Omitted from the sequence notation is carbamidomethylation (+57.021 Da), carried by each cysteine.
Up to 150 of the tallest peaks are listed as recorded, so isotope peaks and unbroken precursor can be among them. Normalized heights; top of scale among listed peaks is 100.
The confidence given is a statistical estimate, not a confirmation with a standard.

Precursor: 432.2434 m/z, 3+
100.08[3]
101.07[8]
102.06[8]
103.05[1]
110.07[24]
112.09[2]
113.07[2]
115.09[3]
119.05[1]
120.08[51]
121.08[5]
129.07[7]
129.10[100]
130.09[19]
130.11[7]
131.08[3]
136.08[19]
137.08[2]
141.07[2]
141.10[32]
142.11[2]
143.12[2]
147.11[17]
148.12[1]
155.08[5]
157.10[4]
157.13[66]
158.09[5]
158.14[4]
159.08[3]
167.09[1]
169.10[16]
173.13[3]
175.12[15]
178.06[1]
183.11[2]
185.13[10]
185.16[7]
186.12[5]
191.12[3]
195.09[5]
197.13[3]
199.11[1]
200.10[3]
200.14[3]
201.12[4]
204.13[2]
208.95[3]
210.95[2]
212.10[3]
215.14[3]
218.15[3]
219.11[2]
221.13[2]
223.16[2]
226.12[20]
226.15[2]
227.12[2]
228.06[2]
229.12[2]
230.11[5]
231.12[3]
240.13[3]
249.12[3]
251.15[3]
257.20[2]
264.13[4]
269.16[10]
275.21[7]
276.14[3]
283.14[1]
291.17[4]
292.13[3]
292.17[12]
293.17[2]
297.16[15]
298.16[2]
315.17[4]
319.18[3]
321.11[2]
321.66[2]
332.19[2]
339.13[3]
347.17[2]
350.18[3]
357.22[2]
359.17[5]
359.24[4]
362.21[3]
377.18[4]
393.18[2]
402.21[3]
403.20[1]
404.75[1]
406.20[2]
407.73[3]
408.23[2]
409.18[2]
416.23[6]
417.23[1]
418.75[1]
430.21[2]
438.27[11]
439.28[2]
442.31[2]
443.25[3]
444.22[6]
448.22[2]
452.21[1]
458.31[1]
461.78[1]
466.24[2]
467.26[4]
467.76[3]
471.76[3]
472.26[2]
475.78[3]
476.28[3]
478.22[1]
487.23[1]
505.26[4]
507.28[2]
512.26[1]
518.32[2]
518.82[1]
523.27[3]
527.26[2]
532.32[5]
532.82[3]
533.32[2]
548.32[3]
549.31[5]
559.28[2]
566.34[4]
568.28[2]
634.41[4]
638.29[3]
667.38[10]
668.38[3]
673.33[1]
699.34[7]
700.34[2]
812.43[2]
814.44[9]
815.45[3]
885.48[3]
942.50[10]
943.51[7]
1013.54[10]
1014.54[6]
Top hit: AIPAGAFTQYKK
Reliability: 99%
Formula: C61H95N15O16
Share of listed intensity explained: 57%
Bonds covered: 10 of 11
Organism: Homo sapiens
Measured neutral mass: 1293.708 Da
Ions assigned: y1-18 = 129.10, a2 = 157.13, Imm-F = 120.08, int(PAG) = 226.12, y1-17 = 130.09, Imm-Y = 136.08, y1 = 147.11, int(PAGA) = 297.16, y3 = 438.27, y8 = 942.50, y9 = 1013.54, y5 = 667.38, b2 = 185.13, y6 = 814.44, Imm-Q = 101.07, y1-18 iso1 = 130.11, y8 iso1 = 943.51, y2 = 275.21, y9 iso1 = 1014.54, int(PAGAF) = 444.22, Imm-F iso1 = 121.08, int(FTQ-18) = 359.17, y4-17 = 549.31, int(FTQ) = 377.18, a2 iso1 = 158.14, y4 = 566.34, int(AGA) = 200.10, y6^2 = 407.73, y6 iso1 = 815.45, y7 = 885.48, y7^2 = 443.25, y8^2 = 471.76, y4-18 = 548.32, int(GAF) = 276.14, y5 iso1 = 668.38, y8^2 iso1 = 472.26, y2-18 = 257.20, y3 iso1 = 439.28, int(AGAF) = 347.17, int(TQY) = 393.18, int(PAGA) iso1 = 298.16, y9^2 = 507.28, int(AFTQ) = 448.22, y6^2 iso1 = 408.23, int(PAG) iso1 = 227.12, Imm-Y iso1 = 137.08, y1 iso1 = 148.12

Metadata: Species: Homo sapiens. The sample: material: primary fibroblasts; treatment: untreated control; extract: nuclear protein fraction; method: LC-MS/MS Q Exactive, data-dependent, label-free. Digestion of the proteins employed trypsin. Which fragmentation method? HCD.